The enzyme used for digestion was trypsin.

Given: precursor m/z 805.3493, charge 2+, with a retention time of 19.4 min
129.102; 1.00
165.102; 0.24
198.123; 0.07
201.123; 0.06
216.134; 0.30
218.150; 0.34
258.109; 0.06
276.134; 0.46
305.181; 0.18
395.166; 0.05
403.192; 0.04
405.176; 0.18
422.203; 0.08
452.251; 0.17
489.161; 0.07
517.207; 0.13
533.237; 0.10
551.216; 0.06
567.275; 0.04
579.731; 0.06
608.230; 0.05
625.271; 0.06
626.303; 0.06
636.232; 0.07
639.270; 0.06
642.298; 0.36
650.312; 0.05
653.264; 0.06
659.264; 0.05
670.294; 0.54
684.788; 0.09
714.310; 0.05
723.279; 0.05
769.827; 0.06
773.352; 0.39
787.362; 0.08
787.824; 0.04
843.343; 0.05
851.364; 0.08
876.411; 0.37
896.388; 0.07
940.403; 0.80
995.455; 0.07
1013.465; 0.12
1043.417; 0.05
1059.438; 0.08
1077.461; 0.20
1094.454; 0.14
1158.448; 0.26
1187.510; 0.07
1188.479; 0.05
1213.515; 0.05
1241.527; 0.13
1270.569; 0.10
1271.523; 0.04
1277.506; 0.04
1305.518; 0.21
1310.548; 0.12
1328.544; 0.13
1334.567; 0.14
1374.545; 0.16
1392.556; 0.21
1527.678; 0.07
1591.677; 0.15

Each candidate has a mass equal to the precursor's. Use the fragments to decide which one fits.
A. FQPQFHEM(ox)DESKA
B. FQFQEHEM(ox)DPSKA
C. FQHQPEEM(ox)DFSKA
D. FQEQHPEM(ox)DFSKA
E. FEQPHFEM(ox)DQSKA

Candidate D: FQEQHPEM(ox)DFSKA. Ion types: b and y; matched: 7 for A, 9 for B, 15 for C, 20 for D and 6 for E.

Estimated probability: 99%
Interpreted peaks:
198.12	int. SK-H2O
201.12	y2-NH3
216.13	int. SK
218.15	y2
258.11	int. QE
276.13	b2
305.18	y3
395.17	int. EQH
405.18	b3
452.25	y4
489.16	int. PEM(ox)D
533.24	b4
567.28	y5
579.73	b9++
636.23	int. PEM(ox)DF
642.30	a5
650.31	y6-CH4SO
653.26	b10++
659.26	y11-NH3++
670.29	b5
714.31	y6
773.35	precursor-CH4SO++
843.34	y7
876.41	y8-CH4SO
896.39	b7
940.40	y8
1013.47	y9-CH4SO
1043.42	b8
1077.46	y9
1094.45	b9-CH4SO
1158.45	b9
1187.51	y10-H2O
1241.53	b10-CH4SO
1270.57	y11-CH4SO
1305.52	b10
1328.54	b11-CH4SO
1334.57	y11
1374.55	b11-H2O
1392.56	b11